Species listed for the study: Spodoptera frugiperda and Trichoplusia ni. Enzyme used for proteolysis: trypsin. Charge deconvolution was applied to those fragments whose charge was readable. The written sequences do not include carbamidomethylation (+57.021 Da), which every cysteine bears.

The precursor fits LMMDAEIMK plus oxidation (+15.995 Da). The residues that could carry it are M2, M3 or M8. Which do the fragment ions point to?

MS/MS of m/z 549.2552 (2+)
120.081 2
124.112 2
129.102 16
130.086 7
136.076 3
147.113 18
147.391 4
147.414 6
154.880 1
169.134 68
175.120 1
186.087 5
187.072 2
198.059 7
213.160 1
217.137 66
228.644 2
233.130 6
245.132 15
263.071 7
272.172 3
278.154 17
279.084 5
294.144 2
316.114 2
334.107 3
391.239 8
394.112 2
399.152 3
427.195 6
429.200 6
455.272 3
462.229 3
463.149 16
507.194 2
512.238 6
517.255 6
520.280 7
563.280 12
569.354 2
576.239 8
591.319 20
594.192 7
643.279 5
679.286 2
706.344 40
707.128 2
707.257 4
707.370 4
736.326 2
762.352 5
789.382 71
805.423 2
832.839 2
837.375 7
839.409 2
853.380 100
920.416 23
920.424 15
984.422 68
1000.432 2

M3, not M2, is consistent with b2 at 245.132, y7++ at 427.195 and y7 at 853.380. On the basis of y2 at 278.154, y5 at 591.319 and y6 at 706.344, the site that fits is M3, not M8. The answer is M3, corresponding to LMM[Oxidation]DAEIMK.

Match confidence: 99%
Ions assigned:
- 129.102: y1-H2O
- 130.086: y1-NH3
- 147.113: y1
- 187.072: int DA
- 217.137: a2
- 245.132: b2
- 263.071: int M[Oxidation]D
- 278.154: y2
- 279.084: int MM[Oxidation]
- 316.114: int DAE
- 334.107: int M[Oxidation]DA
- 391.239: y3
- 394.112: int MM[Oxidation]D
- 427.195: y7++
- 429.200: int DAEI
- 463.149: int M[Oxidation]DAE
- 507.194: b4
- 517.255: precursor-CH4SO++
- 520.280: y4
- 591.319: y5
- 643.279: b6-CH4SO
- 706.344: y6
- 789.382: y7-CH4SO
- 853.380: y7
- 920.424: y8-CH4SO
- 984.422: y8